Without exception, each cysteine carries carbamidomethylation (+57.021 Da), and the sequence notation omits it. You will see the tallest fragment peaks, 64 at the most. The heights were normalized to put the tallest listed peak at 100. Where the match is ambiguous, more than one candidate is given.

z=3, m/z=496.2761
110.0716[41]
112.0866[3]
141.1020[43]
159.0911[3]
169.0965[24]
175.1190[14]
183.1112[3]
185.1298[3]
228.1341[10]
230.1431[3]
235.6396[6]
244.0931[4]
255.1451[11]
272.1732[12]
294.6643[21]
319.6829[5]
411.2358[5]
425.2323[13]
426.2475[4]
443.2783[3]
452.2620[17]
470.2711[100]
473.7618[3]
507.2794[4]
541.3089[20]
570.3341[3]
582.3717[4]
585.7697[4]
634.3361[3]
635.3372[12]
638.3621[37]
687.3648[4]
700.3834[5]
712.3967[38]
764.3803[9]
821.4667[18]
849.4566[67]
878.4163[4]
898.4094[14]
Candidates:
  IAERVE[+14.0157]HPAPTPR (less likely)
  IAE[+14.0157]RVEHPAPTPR (less likely)
  IAER[+14.0157]VEHPAPTPR (less likely)
Measured neutral mass: 1485.806 Da
Peak annotations for the first candidate:
  110.0716 imm(H)
  112.0866 imm(R-NH3)
  141.1020 internal PA-CO
  169.0965 internal PA
  175.1190 y1
  185.1298 b2
  235.6396 b4²⁺
  255.1451 y2-NH3
  272.1732 y2
  319.6829 y6²⁺
  425.2323 b7²⁺
  452.2620 b4-H2O
  470.2711 b4
  473.7618 b8²⁺
  541.3089 y5
  638.3621 y6
  687.3648 y12²⁺
  712.3967 b6
  821.4667 a7
  849.4566 b7

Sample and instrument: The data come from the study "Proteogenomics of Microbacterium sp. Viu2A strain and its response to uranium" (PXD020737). The sample under study is from Microbacterium sp. The sample: strain: Viu2A. Enzymatic digestion was performed using trypsin. Analysis was carried out on Q Exactive HF.